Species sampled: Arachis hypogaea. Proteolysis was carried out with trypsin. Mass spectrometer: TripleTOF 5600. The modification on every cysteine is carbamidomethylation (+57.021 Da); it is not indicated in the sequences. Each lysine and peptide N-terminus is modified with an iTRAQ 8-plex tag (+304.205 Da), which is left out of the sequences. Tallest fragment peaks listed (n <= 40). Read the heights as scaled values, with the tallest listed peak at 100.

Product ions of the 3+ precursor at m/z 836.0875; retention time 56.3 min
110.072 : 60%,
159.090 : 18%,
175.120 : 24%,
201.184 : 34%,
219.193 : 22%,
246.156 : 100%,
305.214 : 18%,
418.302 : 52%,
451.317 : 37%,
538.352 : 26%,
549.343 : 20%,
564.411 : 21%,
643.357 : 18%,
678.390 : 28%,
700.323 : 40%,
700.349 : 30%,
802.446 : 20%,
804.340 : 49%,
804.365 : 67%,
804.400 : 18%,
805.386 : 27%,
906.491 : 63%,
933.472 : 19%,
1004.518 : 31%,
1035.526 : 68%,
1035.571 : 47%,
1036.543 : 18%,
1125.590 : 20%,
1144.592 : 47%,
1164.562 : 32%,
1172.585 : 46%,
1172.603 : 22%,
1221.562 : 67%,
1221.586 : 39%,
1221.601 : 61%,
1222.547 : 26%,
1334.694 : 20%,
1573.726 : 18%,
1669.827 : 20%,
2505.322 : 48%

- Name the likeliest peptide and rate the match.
  IMEIDEHIGCAMSGLIADAR
Reliability: 99%
Also possible: none

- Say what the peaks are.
  y2 = 246.16 | b6 = 1035.53 | y12 = 1221.56 | b5 = 906.49 | immonium H = 110.07 | b1 = 418.30 | a7 = 1144.59 | b7 = 1172.59 | y11 = 1164.56 | y10 = 1004.52 | b3 = 678.39 | y1 = 175.12 | b2 = 549.34 | y8 = 802.45 | y9 = 933.47 | cleaved tag = 305.21

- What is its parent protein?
  Proteasome alpha-type subunits domain-containing protein (Ahy_B09g099764, A0A444XVQ8), residues 117 to 136; it is shared, with other genes numbering 1.

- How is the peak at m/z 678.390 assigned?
  The signal at m/z 678.390 corresponds to b3, namely the first 3 residues (IME), charge 1+.